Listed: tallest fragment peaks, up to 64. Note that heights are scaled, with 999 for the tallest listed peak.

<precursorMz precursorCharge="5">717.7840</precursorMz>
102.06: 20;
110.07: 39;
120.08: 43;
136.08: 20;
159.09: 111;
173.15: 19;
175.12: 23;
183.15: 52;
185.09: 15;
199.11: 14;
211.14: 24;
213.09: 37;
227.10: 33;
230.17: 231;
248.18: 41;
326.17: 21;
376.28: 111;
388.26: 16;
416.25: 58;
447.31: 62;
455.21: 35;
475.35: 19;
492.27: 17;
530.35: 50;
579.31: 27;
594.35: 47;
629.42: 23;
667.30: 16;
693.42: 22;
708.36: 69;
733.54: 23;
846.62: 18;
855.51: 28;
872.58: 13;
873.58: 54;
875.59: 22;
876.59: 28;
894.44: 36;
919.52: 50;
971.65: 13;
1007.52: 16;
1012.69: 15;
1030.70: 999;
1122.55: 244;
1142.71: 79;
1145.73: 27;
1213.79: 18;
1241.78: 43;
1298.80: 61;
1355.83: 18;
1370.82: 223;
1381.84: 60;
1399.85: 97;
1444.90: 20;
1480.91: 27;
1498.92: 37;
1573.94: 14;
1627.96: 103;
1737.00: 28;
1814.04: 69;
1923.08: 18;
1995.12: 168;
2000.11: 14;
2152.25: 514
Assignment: [TMT6plex]-VK[TMT6plex]VWGNVGTVEWADPIEDPDPEVM[Oxidation]AK[TMT6plex]
Confidence: 0.99
Other candidates: none found
Modified residues: a TMT 6/10/11-plex tag on the N-terminus, a TMT 6/10/11-plex tag on K2, oxidation on M24 and a TMT 6/10/11-plex tag on K26; Protein's organism: Homo sapiens; Neutral mass: 3583.884 Da
Labelled peaks:
102.06: 20 [immonium E];
110.07: 39 [?];
120.08: 43 [?];
136.08: 20 [?];
159.09: 111 [immonium W];
173.15: 19 [?];
175.12: 23 [?];
183.15: 52 [?];
185.09: 15 [?];
199.11: 14 [?];
211.14: 24 [?];
213.09: 37 [?];
227.10: 33 [?];
230.17: 231 [tag ion];
248.18: 41 [?];
326.17: 21 [internal DPI];
376.28: 111 [y1];
388.26: 16 [?];
416.25: 58 [?];
447.31: 62 [y2];
455.21: 35 [internal DPIE];
475.35: 19 [?];
492.27: 17 [?];
530.35: 50 [y3-CH4SO];
579.31: 27 [?];
594.35: 47 [y3];
629.42: 23 [y4-CH4SO];
667.30: 16 [internal PIEDPD];
693.42: 22 [y4];
708.36: 69 [?];
733.54: 23 [?];
846.62: 18 [?];
855.51: 28 [y6-CH4SO];
872.58: 13 [?];
873.58: 54 [?];
875.59: 22 [?];
876.59: 28 [?];
894.44: 36 [?];
919.52: 50 [y6];
971.65: 13 [b4];
1007.52: 16 [?];
1012.69: 15 [?];
1030.70: 999 [?];
1122.55: 244 [?];
1142.71: 79 [b6];
1145.73: 27 [?];
1213.79: 18 [a7];
1241.78: 43 [b7];
1298.80: 61 [b8];
1355.83: 18 [?];
1370.82: 223 [?];
1381.84: 60 [b9-H2O];
1399.85: 97 [b9];
1444.90: 20 [?];
1480.91: 27 [b10-H2O];
1498.92: 37 [b10];
1573.94: 14 [?];
1627.96: 103 [b11];
1737.00: 28 [?];
1814.04: 69 [b12];
1923.08: 18 [?];
1995.12: 168 [?];
2000.11: 14 [b14];
2152.25: 514 [?]

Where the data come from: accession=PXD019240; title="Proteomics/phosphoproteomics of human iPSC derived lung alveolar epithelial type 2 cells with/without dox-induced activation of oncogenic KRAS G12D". The biological source of the sample is Homo sapiens. Sample conditions: strain: iPSC line with NKX2-1 GFP and SFTPC tdTomato reporters; material: iPSC-derived alveolar epithelial type 2 cells; genotype: doxycycline-inducible KRAS G12D in AAVS1; extract: whole proteome; tmt mix: doxycycline vs vehicle. Proteins were proteolysed with trypsin. For these measurements the instrument was Q Exactive HF-X. Fragment m/z values are singly charged equivalents where a charge could be assigned, and as recorded otherwise.